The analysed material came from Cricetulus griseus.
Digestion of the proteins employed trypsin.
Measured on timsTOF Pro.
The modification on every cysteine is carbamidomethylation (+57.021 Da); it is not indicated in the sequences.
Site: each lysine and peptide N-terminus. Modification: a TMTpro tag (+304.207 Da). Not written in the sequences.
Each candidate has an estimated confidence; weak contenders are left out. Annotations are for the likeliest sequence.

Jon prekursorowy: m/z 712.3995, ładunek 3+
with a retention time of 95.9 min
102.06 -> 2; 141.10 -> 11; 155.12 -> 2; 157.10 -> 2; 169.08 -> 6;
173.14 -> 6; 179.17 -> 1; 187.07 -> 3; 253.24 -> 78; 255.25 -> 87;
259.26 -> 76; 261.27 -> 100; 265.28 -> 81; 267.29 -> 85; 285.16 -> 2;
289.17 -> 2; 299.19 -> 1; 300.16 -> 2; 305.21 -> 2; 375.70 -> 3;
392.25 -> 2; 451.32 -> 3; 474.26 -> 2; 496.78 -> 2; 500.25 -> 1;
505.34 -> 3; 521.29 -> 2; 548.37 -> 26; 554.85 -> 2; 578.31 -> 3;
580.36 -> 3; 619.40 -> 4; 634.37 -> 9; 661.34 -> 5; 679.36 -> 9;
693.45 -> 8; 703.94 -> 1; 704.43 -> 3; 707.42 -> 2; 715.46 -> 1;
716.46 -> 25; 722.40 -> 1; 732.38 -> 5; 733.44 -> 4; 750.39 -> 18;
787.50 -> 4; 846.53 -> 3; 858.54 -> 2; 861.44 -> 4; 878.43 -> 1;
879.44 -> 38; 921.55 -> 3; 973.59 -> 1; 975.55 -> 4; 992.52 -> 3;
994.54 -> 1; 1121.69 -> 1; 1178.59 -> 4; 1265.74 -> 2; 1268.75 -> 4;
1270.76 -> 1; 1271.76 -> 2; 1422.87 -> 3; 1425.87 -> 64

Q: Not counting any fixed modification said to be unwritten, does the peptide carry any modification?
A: No modifications to list.

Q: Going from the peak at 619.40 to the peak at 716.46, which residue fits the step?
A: The separation is 97.06, consistent with proline (P) at residue mass 97.05.

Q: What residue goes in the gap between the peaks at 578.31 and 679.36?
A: Gap: 101.05 | Match: threonine (T) | Residue mass: 101.05

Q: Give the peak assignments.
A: 451.32 (y1 +K), 548.37 (y2 +P), 619.40 (y3 +A), 716.46 (y4 +P), 787.50 (y5 +A), 858.54 (y6 +A), 392.25 (b1 +S), 521.29 (b2 +E), 578.31 (b3 +G), 679.36 (b4 +T), 750.39 (b5 +A), 879.44 (b6 +E), 992.52 (b7 +L), 1178.59 (b9 +EG), 661.34 (b4-H2O), 732.38 (b5-H2O), 861.44 (b6-H2O), 722.40 (a5), 102.06 (imm. E), 305.21 (tag ion)

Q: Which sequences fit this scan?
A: SEGTAELEGVAAPAPK (very strong)

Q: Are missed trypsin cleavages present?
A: No missed sites.

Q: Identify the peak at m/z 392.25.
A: The ion b1 gives the peak at m/z 392.25; it corresponds to the first residue (S), charge 1+.

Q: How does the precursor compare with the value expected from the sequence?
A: Against the calculated m/z of 712.3995, the error is 0.0 ppm.